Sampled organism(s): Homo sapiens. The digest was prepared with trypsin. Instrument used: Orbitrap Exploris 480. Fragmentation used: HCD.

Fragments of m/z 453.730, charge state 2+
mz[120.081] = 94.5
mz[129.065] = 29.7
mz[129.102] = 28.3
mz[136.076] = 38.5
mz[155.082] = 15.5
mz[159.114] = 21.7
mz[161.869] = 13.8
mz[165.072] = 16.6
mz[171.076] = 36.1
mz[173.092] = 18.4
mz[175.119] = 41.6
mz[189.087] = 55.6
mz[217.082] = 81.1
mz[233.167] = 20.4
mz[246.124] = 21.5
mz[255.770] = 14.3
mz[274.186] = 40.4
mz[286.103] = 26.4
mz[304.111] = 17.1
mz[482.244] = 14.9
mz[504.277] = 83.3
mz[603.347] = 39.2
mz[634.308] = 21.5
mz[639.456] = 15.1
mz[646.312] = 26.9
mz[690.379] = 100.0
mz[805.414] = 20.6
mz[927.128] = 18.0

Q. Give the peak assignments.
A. y1 +R (175.119), y2 +V (274.186), y4 +TE (504.277), y5 +V (603.347), y6 +S (690.379), y7 +D (805.414), b2 +TD (217.082), b3 +S (304.111), b3-H2O (286.103), a2 (189.087)

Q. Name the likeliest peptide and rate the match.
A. TDSVTEVR
Assignment confidence: 99%